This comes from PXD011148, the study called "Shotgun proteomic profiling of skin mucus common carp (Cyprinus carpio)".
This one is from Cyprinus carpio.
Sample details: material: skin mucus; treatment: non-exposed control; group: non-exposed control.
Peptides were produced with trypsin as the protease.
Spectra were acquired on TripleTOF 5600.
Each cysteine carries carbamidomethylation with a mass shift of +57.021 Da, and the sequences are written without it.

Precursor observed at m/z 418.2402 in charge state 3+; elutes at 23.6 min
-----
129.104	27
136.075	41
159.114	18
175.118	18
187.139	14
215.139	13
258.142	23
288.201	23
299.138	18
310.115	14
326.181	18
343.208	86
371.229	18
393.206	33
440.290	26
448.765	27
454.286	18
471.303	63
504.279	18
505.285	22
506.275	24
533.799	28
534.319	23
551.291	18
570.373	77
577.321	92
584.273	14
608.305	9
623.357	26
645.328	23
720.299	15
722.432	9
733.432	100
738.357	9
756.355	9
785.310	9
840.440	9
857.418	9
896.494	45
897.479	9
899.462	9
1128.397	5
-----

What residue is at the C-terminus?
That is arginine (R).

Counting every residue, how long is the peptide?
Residue count: 11.

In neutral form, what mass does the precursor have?
Subtract 1.00728 from the m/z and multiply the result by 3: 1251.699 Da.

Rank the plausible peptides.
VSGLYYVKPAR (prob. 99%)

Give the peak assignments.
175.118: y1, 343.208: y3, 471.303: y4, 570.373: y5, 733.432: y6, 896.494: y7, 533.799: y9^2, 577.321: y10^2, 504.279: b9^2, 326.181: y3-17, 159.114: a2, 258.142: int(SGL), 136.075: imm. Y

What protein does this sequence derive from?
Fibrinogen gamma chain (A0A8C1W632), residues 170 to 180; number of other genes with the same peptide: 10.

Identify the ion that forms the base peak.
Assignment for m/z 733.432: y6, i.e. the last 6 residues (YVKPAR), charge 1+.

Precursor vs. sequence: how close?
The theoretical m/z is 418.2398, which gives an error of +1.0 ppm.

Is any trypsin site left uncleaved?
Zero.